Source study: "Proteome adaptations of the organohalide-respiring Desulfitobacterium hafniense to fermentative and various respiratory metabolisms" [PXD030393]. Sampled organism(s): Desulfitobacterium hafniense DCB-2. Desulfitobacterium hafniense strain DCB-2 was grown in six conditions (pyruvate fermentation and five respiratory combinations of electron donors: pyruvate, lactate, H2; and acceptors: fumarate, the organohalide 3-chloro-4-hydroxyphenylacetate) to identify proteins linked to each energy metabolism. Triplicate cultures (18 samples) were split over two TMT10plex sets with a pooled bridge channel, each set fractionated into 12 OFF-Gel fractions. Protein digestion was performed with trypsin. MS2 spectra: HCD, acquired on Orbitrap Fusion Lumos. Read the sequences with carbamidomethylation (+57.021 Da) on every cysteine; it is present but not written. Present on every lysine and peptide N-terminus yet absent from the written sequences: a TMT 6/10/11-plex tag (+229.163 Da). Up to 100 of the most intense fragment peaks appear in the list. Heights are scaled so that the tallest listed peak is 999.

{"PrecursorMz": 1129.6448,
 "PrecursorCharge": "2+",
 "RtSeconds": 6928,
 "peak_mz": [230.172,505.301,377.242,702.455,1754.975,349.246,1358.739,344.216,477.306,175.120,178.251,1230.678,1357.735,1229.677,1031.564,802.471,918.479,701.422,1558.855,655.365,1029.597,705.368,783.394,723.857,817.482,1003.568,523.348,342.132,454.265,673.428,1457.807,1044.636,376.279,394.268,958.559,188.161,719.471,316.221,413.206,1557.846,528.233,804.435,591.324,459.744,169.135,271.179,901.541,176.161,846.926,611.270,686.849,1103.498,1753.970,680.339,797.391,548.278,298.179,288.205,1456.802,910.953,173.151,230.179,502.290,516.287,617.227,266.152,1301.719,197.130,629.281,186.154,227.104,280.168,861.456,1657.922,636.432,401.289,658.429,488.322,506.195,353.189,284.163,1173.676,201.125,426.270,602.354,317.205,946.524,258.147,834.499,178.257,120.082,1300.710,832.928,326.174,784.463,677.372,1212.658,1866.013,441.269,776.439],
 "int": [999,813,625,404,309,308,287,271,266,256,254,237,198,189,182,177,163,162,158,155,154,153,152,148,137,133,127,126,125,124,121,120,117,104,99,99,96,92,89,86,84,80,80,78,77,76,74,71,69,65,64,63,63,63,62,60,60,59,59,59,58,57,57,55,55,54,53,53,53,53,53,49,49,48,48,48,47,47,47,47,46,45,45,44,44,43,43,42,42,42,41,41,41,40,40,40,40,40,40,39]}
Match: FQPVTVGAPSVEDTISILR (confident)
Formula: C99[13C]4H169N24[15N]O31 | Monoisotopic mass: 2257.2521 Da | Error: +10.2 ppm | Explained intensity: 57% | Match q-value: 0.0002 | Protein: Chaperone protein ClpB (clpB, B8FXB9) | Position in protein: 335-353 | Stretches of unproven order: P9-V11, T14-I15
Matched peaks:
  230.172 whole tag
  505.301 b2
  377.242 b1
  702.455 y6
  349.246 a1
  1358.739 y13 iso1
  477.306 a2
  175.120 y1
  1230.678 y11 iso1
  1357.735 y13
  1229.677 y11
  802.471 b5
  701.422 b4
  1558.855 y15 iso1
  1029.597 b8
  817.482 y7
  673.428 a4
  958.559 b7
  413.206 internal-PSVE
  1557.846 y15
  528.233 internal-PSVED
  271.179 y2-17
  901.541 b6
  1753.970 y17
  298.179 internal-PVT
  288.205 y2
  1456.802 y14
  266.152 internal-PSV-18
  1301.719 y12 iso1
  629.281 internal-PSVEDT
  280.168 internal-PVT-18
  401.289 y3
  488.322 y4
  284.163 internal-PSV
  602.354 b3
  946.524 y8
  258.147 internal-TVG
  120.082 imm F
  1300.710 y12
  784.463 b5-18
  1212.658 y11-17
Probable second peptide in the scan: SHHNVGGLPEDM[Oxidation]QFELIEPLDM[Oxidation]LFK (3+, m/z 1129.59): y1 376.279, b2 454.265, y2 523.348, b3 591.324, y3 636.432, b4 705.368, b5 804.435, b6 861.456, b7 918.479, b8 1031.564